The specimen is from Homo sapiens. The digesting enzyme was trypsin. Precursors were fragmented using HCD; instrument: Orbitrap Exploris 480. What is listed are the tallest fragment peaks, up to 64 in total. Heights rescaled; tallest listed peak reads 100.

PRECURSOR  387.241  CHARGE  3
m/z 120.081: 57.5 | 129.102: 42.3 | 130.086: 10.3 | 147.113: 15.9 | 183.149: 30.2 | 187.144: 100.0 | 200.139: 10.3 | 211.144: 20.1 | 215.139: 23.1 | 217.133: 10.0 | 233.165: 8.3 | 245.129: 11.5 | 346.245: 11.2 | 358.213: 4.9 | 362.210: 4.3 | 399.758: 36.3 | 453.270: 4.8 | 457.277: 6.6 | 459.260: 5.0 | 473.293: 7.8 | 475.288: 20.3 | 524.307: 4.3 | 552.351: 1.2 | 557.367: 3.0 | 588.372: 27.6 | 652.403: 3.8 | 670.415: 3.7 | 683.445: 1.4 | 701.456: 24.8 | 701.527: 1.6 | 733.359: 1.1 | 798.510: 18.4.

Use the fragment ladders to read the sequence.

Precursor at m/z 387.241 and 3+, hence neutral mass 1158.701 Da.

Take water plus a proton (19.018) as the start and read the y series from the C-terminus:
y1 147.113: +128.095 = K
y3 346.245: +199.132 = maybe A + K; order not shown
y4 475.288: +129.043 = E
y5 588.372: +113.084 = L/I
y6 701.456: +113.084 = L/I
y7 798.510: +97.054 = P
From the last y ion up to MH+: 361.20 = a gap, not read here

b ions: N-terminus first, starting mass one proton (1.007):
b2 215.139: +214.132 = maybe L/I + T; order not shown
b3 362.210: +147.071 = F
b4 459.260: +97.050 = P

Sequence with mass gaps: [gap 214.132]FPLLE[gap 199.132]K. L stands for leucine or isoleucine, which have the same mass.

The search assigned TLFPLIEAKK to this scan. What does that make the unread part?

TL weighs 214.132, for the gap of 214.132.
AK weighs 199.132, for the gap of 199.132.
Whole peptide: calculated 1158.701 Da, measured 1158.701.

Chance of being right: 0.99
Assignments: imm F at 120.081 | y1-H2O+ at 129.102 | y1-NH3+ at 130.086 | y1+ at 147.113 | internal PL-CO at 183.149 | a2+ at 187.144 | internal AK at 200.139 | internal PL at 211.144 | b2+ at 215.139 | internal FP-CO at 217.133 | internal FP at 245.129 | y3+ at 346.245 | internal LFP at 358.213 | b3+ at 362.210 | y7++ at 399.758 | internal PLIE at 453.270 | y4-H2O+ at 457.277 | b4+ at 459.260 | y8++ at 473.293 | y4+ at 475.288 | internal PLIEA at 524.307 | y5+ at 588.372 | internal PLIEAK at 652.403 | y6-H2O+ at 683.445 | y6+ at 701.456 | y7+ at 798.510